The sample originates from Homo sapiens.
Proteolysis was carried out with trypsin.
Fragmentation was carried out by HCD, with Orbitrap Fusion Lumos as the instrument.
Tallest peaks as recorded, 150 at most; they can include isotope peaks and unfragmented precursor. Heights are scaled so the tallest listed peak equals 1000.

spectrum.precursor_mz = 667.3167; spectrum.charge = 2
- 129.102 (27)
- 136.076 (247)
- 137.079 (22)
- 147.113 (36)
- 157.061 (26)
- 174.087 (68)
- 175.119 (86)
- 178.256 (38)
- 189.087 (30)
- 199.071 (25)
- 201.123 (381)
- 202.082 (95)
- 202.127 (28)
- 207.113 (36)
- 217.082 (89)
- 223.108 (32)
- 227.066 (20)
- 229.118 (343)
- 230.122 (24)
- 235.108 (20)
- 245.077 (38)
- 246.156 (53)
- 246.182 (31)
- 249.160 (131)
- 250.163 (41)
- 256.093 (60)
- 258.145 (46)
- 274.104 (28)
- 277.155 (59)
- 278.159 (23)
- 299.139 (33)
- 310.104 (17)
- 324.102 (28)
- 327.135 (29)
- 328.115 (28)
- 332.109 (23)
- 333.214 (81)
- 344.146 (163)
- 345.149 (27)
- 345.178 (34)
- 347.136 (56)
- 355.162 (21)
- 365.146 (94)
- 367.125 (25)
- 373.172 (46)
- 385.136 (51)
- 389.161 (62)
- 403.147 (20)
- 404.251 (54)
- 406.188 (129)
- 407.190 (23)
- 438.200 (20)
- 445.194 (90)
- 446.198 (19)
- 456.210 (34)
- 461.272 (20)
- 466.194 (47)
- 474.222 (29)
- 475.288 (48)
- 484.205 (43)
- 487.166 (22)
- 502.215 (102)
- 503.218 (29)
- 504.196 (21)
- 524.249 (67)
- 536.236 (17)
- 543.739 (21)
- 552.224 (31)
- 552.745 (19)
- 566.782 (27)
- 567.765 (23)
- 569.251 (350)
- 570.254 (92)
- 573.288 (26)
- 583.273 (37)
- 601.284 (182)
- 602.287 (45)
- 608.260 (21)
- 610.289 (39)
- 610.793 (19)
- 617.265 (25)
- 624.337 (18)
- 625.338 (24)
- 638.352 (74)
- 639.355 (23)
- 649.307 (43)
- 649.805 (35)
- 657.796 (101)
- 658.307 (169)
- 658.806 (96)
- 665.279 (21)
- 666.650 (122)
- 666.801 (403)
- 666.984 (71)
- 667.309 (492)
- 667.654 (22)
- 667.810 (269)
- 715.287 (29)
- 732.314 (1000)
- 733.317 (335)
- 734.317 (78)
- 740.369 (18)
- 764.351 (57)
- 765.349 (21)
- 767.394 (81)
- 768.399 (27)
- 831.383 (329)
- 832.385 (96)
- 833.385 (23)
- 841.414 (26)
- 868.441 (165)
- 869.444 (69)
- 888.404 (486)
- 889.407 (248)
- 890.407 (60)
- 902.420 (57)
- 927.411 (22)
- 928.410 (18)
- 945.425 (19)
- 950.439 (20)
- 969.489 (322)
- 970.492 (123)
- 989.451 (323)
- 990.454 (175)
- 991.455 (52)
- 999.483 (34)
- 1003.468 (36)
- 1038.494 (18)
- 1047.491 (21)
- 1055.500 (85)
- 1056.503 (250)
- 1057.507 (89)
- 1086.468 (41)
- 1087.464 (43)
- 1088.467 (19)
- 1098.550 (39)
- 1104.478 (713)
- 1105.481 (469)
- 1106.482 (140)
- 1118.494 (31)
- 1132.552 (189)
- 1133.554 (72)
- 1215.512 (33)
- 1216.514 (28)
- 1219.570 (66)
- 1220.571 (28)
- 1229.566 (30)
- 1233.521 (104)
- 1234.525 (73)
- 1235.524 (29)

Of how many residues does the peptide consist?
Length: 12 residues.

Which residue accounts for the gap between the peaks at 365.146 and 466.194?
The gap comes to 101.048. The residue that fits is threonine (T), residue mass 101.048.

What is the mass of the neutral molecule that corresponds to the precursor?
M = (m/z − 1.00728) × 2 = 1332.619 Da.

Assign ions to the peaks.
147.113 → y_1 +K
246.182 → y_2 +V
333.214 → y_3 +S
404.251 → y_4 +A
475.288 → y_5 +A
638.352 → y_6 +Y
767.394 → y_7 +E
868.441 → y_8 +T
969.489 → y_9 +T
1132.552 → y_10 +Y
566.782 → y_10++
202.082 → b_2 +NS
365.146 → b_3 +Y
466.194 → b_4 +T
129.102 → y_1-H2O
347.136 → b_3-H2O
174.087 → a_2
438.200 → a_4
658.307 → parent-H2O++
258.145 → int. ASV
136.076 → immonium Y
137.079 → immonium Y M+1
639.355 → y_6 M+1
658.806 → parent-H2O++ M+1
768.399 → y_7 M+1
869.444 → y_8 M+1
970.492 → y_9 M+1
1133.554 → y_10 M+1

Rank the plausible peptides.
NSYTTEYAASVK
Posterior probability: 99%
Alternatives: none close